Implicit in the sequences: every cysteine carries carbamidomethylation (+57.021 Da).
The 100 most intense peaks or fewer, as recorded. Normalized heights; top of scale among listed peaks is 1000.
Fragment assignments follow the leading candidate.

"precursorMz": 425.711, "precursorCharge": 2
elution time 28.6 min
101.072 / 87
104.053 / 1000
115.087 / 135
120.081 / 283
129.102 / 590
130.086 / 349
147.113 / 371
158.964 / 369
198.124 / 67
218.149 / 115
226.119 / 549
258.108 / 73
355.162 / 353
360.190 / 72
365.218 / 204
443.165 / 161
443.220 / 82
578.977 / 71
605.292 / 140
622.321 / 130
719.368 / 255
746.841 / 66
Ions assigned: 147.113: y1; 218.149: y2; 365.218: y3; 622.321: y5; 719.368: y6; 360.190: y6++; 129.102: y1-H2O; 130.086: y1-NH3; 605.292: y5-NH3; 198.124: int PQ-CO; 226.119: int PQ; 258.108: int QE; 355.162: int PQE; 101.072: immonium Q; 104.053: immonium M; 120.081: immonium F
Match: MPQEFAK
Posterior probability: 0.99
Mods: none; Monoisotopic mass: 849.4055 Da; Matched intensity: 84%; Bonds covered: 5 of 6; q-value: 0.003; Measured neutral mass: 849.407 Da; Order not fixed by the main ion series: Q3-E4

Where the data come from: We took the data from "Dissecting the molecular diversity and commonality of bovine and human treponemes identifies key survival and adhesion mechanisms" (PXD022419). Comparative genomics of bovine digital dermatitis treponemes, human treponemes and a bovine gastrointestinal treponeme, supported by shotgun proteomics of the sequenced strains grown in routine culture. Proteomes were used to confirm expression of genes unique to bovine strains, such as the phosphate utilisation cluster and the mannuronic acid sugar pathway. Experimental condition: material: cell pellet. The digestion used trypsin. Data acquired on Q Exactive.